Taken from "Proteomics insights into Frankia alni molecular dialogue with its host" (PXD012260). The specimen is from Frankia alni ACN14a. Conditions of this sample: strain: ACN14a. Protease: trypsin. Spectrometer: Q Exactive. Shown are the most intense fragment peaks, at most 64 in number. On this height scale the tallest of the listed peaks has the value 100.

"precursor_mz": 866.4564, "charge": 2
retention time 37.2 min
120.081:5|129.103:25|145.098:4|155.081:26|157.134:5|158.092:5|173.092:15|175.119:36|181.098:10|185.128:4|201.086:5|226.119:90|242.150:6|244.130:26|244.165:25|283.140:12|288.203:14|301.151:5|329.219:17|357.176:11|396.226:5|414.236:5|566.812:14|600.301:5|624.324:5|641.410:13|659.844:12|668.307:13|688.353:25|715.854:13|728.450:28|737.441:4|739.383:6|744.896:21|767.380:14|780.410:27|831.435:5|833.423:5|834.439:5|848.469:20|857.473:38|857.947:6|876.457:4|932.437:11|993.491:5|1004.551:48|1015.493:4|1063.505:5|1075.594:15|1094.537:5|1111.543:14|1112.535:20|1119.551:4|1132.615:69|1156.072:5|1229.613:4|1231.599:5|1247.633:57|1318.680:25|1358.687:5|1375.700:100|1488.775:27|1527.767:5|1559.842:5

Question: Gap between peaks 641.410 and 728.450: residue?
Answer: Gap 87.040: serine (S), residue mass 87.032.

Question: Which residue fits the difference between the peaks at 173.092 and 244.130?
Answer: Difference 71.038, in line with alanine (A) (residue mass 71.037).

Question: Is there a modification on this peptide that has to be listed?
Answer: No reportable modification.

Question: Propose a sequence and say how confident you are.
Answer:
  ATALGADGAFESGARLPK, 0.99

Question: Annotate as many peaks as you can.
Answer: immonium F 120.081; y1-H2O 129.103; a2 145.098; b2-H2O 155.081; AL-CO internal 157.134; b2 173.092; AL internal 185.128; b3-H2O 226.119; ALG internal 242.150; b3 244.130; y2 244.165; LGAD internal 357.176; b5-H2O 396.226; b5 414.236; y11++ 566.812; b7 600.301; y12++ 624.324; y6 641.410; y13++ 659.844; y14++ 688.353; y7 728.450; y15++ 744.896; y16++ 780.410; p-NH3++ 857.947; y9 1004.551; y10 1075.594; y11 1132.615; y12 1247.633; y13 1318.680; y14-NH3 1358.687; y14 1375.700; y15 1488.775

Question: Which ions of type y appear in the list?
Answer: y2, y6, y7, y9, y10, y11, y12, y13, y14, y15 and y16.

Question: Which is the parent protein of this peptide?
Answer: Zinc-containing alcohol dehydrogenase (FRAAL5983, Q0RD65), residues 199 to 216.